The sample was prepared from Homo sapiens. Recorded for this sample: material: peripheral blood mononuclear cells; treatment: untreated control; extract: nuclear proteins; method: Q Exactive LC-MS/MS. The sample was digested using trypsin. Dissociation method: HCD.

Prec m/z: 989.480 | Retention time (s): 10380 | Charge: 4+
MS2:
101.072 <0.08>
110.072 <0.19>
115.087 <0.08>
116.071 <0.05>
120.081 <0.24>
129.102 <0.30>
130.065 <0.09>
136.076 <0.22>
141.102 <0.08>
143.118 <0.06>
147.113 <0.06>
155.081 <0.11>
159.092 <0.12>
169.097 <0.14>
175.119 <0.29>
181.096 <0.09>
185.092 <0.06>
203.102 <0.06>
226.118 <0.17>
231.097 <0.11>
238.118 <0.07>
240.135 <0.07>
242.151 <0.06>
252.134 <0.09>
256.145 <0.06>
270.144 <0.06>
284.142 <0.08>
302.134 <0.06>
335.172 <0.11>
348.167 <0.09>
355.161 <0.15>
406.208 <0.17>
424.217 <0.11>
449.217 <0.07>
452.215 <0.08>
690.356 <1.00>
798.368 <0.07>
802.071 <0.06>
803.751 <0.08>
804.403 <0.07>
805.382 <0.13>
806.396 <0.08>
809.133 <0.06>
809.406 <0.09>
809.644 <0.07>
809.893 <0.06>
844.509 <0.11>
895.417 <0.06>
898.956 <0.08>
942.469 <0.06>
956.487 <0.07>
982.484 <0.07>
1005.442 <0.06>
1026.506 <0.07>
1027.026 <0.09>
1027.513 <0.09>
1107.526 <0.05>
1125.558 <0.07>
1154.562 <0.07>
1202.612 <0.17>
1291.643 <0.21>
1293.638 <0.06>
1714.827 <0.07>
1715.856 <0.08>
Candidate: TEAPAPASSTPQ(deam)EPWPGPTAPSPTSRPPWAVDPAFAER
Confidence: low
Competing matches: TEAPAPASSTPQEPWPGPTAPSPTSRPPWAVDPAFAER picked at isotope +1 [very low]
From protein: PDZ and LIM domain protein 7 (PDLIM7, Q9NR12) | Protein positions: 196-233
Assigned peaks under the best match: 120.081 is F immonium; 159.092 is W immonium; 175.119 is y1+; 203.102 is a2+; 231.097 is b2+; 240.135 is internal-APA; 252.134 is internal-PGP; 270.144 is internal-PTA; 302.134 is b3+; 424.217 is internal-PAPAS; 452.215 is b5-H2O+; 690.356 is y6+; 802.071 is y23+++; 805.382 is y7+; 895.417 is b10-H2O+; 898.956 is y16++; 942.469 is y17++; 982.484 is y27+++; 1026.506 is y19++; 1125.558 is y21++; 1202.612 is y23++